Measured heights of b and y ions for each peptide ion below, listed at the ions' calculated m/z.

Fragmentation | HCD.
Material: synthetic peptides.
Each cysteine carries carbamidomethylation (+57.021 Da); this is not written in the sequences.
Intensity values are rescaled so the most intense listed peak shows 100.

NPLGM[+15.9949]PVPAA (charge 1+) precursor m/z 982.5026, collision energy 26
212.10, 4.14 <b2> | 258.14, 35.21 <y3> |
325.19, 8.44 <b3> | 382.21, 16.05 <b4> |
454.27, 29.17 <y5> | 529.24, 60.30 <b5> |
601.30, 4.50 <y6> | 626.30, 9.14 <b6> |
658.32, 7.68 <y7> | 725.37, 100.00 <b7> |
868.46, 15.91 <y9> | 893.45, 11.11 <b9>

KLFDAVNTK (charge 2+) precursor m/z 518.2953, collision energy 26
147.11, 6.65 <y1> | 242.19, 13.33 <b2> |
248.16, 7.89 <y2> | 362.20, 11.41 <y3> |
389.25, 5.06 <b3> | 394.72, 0.43 <b7++> |
397.71, 1.35 <y7++> | 445.24, 1.33 <b8++> |
454.25, 1.02 <y8++> | 461.27, 5.50 <y4> |
504.28, 10.66 <b4> | 532.31, 21.97 <y5> |
575.32, 3.49 <b5> | 647.34, 21.29 <y6> |
674.39, 6.56 <b6> | 788.43, 6.33 <b7> |
794.40, 100.00 <y7> | 889.48, 7.14 <b8> |
907.49, 63.62 <y8>

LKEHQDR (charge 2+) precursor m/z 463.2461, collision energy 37
175.12, 75.34 <y1> | 242.19, 9.43 <b2> |
278.14, 22.31 <y4++> | 290.15, 6.78 <y2> |
342.66, 2.06 <y5++> | 371.23, 7.16 <b3> |
406.70, 26.86 <y6++> | 418.20, 28.64 <y3> |
555.26, 86.43 <y4> | 684.31, 100.00 <y5> |
812.40, 18.53 <y6>

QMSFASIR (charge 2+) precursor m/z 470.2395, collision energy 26
175.12, 14.03 <y1> | 260.11, 9.47 <b2> |
288.20, 7.09 <y2> | 297.17, 1.69 <y5++> |
340.69, 8.12 <y6++> | 347.14, 4.78 <b3> |
375.24, 40.41 <y3> | 446.27, 100.00 <y4> |
593.34, 21.61 <y5> | 680.37, 74.46 <y6> |
811.41, 10.28 <y7>

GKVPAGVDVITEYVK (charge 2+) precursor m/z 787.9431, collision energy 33
147.11, 11.74 <y1> | 186.12, 100.00 <b2> |
246.18, 7.65 <y2> | 285.19, 81.93 <b3> |
382.24, 2.29 <b4> | 409.24, 10.40 <y3> |
453.28, 2.53 <b5> | 510.30, 2.10 <b6> |
538.29, 7.01 <y4> | 609.37, 1.70 <b7> |
639.33, 21.62 <y5> | 645.85, 43.77 <y12++> |
695.38, 6.04 <y13++> | 724.40, 2.88 <b8> |
752.42, 18.02 <y6> | 823.47, 1.28 <b9> |
851.49, 12.94 <y7> | 966.51, 22.30 <y8> |
1065.58, 5.13 <y9> | 1122.60, 25.17 <y10> |
1166.64, 1.60 <b12> | 1193.64, 20.23 <y11> |
1290.69, 91.41 <y12> | 1329.70, 1.13 <b13> |
1389.76, 4.38 <y13>

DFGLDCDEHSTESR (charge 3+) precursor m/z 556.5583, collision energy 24
175.12, 1.73 <y1> | 262.15, 3.01 <y2> |
263.10, 11.96 <b2> | 320.12, 8.98 <b3> |
358.67, 0.51 <y6++> | 423.19, 0.93 <y7++> |
433.21, 1.00 <b4> | 480.70, 1.35 <y8++> |
492.24, 1.00 <y4> | 545.20, 1.41 <b9++> |
560.72, 8.20 <y9++> | 579.27, 1.89 <y5> |
618.23, 34.57 <y10++> | 674.78, 10.36 <y11++> |
703.29, 100.00 <y12++> | 716.33, 1.34 <y6> |
845.37, 0.93 <y7> | 960.40, 0.81 <y8>

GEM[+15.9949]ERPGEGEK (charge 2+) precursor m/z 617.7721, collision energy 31
147.11, 100.00 <y1> | 187.07, 46.29 <b2> |
333.18, 82.42 <y3> | 524.74, 85.64 <y9++> |
616.29, 82.76 <y6> | 619.25, 65.33 <b5> |
772.39, 21.01 <y7> | 901.44, 21.42 <y8> |
902.37, 77.15 <b8> | 959.39, 35.21 <b9> |
1048.47, 17.37 <y9> | 1088.43, 89.11 <b10>